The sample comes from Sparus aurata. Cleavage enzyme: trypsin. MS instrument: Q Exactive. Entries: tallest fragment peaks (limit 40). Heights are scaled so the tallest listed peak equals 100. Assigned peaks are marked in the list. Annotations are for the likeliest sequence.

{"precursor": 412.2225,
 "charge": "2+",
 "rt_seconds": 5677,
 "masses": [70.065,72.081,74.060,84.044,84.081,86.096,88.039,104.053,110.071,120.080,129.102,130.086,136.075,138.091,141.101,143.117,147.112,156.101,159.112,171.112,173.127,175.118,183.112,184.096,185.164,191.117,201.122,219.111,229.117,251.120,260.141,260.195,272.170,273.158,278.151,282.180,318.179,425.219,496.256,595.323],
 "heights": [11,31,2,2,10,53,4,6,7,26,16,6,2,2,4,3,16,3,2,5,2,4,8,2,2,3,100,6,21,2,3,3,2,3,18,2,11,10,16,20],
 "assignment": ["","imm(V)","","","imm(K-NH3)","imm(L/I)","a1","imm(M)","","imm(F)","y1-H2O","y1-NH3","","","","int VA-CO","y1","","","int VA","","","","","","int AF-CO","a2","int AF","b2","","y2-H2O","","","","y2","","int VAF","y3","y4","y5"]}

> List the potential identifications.
DLVAFMK (almost certain, 99%)